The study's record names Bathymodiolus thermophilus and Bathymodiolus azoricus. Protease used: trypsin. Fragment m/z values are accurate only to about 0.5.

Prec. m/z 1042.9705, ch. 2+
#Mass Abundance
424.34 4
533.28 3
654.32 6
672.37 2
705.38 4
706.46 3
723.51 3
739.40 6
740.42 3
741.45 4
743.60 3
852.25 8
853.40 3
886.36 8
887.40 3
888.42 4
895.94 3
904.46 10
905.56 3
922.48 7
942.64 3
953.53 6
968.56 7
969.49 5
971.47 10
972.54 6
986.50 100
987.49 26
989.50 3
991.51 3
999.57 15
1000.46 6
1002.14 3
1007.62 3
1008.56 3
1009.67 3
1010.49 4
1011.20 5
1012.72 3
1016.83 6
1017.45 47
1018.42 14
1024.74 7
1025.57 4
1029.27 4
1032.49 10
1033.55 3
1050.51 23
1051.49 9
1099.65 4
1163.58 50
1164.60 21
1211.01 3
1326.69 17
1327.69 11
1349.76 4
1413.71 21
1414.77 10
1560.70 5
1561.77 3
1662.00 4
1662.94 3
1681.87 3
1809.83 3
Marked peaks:
- 533.28: y4
- 705.38: y6
- 852.25: y7
- 953.53: y8
- 1050.51: y9
- 1163.58: y10
- 1326.69: y11
- 1413.71: y12
- 1560.70: y13
- 895.94: y15^2
- 424.34: b3
- 672.37: b5
- 922.48: b7
- 1681.87: b14
- 1809.83: b15
- 1032.49: y9-H2O
- 654.32: b5-H2O
- 741.45: b6-H2O
- 904.46: b7-H2O
- 1017.45: b8-H2O
- 853.40: y7+i
- 905.56: b7-H2O+i
- 1018.42: b8-H2O+i
- 1051.49: y9+i
- 1164.60: y10+i
- 1327.69: y11+i
- 1414.77: y12+i
- 1561.77: y13+i
Possible sequences:
* M(+15.99)FETFSYLPTM(+15.99)TAEQTR	high
Mods: oxidation on M1 and oxidation on M11
Molecular formula: C91H137N21O31S2
Calculated mass: 2083.9231 Da
Explained intensity: 52%
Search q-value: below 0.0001